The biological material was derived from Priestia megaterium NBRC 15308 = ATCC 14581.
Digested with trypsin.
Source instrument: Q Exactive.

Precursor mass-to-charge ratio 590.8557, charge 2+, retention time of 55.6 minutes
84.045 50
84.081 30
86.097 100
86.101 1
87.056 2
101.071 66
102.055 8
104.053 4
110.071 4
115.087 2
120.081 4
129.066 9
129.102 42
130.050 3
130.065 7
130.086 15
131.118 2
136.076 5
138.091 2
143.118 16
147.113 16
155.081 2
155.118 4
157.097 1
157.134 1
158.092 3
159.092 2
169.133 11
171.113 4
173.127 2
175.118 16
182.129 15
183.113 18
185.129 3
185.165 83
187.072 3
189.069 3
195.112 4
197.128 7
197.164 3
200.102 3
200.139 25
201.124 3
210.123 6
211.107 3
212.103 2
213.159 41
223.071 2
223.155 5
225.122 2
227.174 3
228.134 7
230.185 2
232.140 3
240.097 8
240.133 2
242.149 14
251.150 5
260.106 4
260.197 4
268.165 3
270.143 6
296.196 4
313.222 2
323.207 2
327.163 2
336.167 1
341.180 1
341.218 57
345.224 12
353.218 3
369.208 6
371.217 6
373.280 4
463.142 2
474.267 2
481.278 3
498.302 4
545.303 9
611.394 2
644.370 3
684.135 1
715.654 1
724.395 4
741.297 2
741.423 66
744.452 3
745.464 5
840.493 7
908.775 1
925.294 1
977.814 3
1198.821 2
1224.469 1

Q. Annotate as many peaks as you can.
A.
84.045 → immonium E-H2O
86.097 → immonium L/I
101.071 → immonium Q
102.055 → immonium E
143.118 → int. VA-CO
158.092 → y1-NH3
169.133 → int. VP-CO
171.113 → int. VA
175.118 → y1
185.165 → a2
187.072 → int. EG
197.128 → int. VP
200.139 → int. QV-CO
213.159 → b2
228.134 → int. QV
242.149 → int. IQ
268.165 → int. PVA
296.196 → int. VPV
313.222 → a3
323.207 → b3-H2O
341.218 → b3
345.224 → y3
371.217 → y7^2
474.267 → y4
545.303 → y5
644.370 → y6
724.395 → y7-NH3
741.423 → y7
840.493 → y8

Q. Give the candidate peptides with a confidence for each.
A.
1) VIQVPVAEGIR (0.99)

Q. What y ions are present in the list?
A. y1, y3, y4, y5, y6, y7 and y8.